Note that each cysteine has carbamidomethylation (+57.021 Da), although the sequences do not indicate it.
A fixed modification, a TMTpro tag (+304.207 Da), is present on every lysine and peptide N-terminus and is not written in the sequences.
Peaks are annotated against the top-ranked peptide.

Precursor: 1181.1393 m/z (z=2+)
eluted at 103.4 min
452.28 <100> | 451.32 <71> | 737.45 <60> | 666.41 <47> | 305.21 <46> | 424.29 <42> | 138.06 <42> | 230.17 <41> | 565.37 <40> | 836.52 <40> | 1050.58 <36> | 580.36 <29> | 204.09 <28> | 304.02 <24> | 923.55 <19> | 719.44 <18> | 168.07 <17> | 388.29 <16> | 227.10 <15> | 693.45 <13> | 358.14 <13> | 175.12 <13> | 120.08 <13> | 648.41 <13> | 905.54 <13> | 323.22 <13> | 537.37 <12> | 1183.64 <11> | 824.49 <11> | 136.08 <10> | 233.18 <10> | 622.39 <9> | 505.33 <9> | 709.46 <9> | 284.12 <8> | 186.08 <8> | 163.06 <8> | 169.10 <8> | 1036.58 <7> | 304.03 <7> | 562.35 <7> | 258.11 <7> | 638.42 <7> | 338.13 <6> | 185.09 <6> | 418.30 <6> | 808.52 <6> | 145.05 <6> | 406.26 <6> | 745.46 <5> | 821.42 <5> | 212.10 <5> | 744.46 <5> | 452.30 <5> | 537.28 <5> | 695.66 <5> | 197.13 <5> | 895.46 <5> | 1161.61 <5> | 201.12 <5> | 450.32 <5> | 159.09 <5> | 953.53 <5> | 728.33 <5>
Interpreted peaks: 451.32 [y1] | 580.36 [y2] | 693.45 [y3] | 824.49 [y4] | 953.53 [y5] | 1050.58 [y6] | 452.28 [b1] | 565.37 [b2] | 666.41 [b3] | 737.45 [b4] | 836.52 [b5] | 923.55 [b6] | 1183.64 [b8] | 562.35 [y2-H2O] | 1161.61 [y7-NH3] | 648.41 [b3-H2O] | 719.44 [b4-H2O] | 905.54 [b6-H2O] | 1036.58 [b7-H2O] | 424.29 [a1] | 537.37 [a2] | 638.42 [a3] | 709.46 [a4] | 808.52 [a5] | 227.10 [int. PE] | 258.11 [int. EQ] | 358.14 [int. PEM] | 120.08 [imm. F] | 305.21 [tag ion]
Rank 1: FLTAVSMEQPEMLEK
ID confidence: 0.99
Modified residues: only the fixed ones
Molecular formula: C93[13C]14H175N19[15N]4O31S2
Explained intensity: 66%
Backbone bonds with an ion: 13 of 14
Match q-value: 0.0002
From protein: Glutathione S-transferase kappa 1 (Gstk1, P24473)
Protein positions: 102-116
Measured neutral mass: 2360.264 Da

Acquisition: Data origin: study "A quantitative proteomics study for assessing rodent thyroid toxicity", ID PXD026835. The sample under study is from Rattus norvegicus. Conditions of this sample: strain: Wistar (RjHan:WI), male; material: liver; fraction: 2. Peptides were generated by digestion with trypsin. Instrument used: Q Exactive HF. Fragmentation used: HCD.